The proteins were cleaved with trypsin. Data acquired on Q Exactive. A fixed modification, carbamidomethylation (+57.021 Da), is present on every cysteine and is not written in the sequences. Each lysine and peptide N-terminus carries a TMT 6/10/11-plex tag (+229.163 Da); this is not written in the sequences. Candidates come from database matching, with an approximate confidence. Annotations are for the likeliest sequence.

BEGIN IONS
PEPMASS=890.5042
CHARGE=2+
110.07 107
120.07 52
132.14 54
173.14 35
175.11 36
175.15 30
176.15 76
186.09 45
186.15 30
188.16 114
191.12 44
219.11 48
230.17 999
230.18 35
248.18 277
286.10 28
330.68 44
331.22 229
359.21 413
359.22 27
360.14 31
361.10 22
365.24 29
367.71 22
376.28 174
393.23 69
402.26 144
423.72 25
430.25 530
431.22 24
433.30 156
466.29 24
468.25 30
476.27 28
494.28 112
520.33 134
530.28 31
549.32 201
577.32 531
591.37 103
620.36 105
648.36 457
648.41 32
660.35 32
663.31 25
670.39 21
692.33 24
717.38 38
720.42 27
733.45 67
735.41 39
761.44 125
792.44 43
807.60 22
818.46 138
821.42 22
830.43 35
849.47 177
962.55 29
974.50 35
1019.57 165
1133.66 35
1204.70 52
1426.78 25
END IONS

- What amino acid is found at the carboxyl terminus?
  Lysine (K).

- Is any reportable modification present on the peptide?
  Nope.

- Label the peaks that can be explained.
  191.12	internal AF-CO
219.11	internal AF
230.17	whole tag
331.22	a(1)
359.21	b(1)
376.28	y(1)
402.26	a(2)
430.25	b(2)
433.30	y(2)
520.33	y(3)
549.32	a(3)
577.32	b(3)
591.37	y(4)
620.36	a(4)
648.36	b(4)
733.45	a(5)
735.41	y(6)
761.44	b(5)
792.44	y(7)
818.46	b(6)
849.47	y(8)
962.55	y(9)
1019.57	y(10)

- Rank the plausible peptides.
  EAFAIGLGGGSASGK
Estimated confidence: secure, 99%

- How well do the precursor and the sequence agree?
  Against the calculated m/z of 890.5039, the error is +0.3 ppm.

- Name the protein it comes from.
  Uridine-cytidine kinase-like 1 (UCKL1, Q9NWZ5), residues 97 to 111.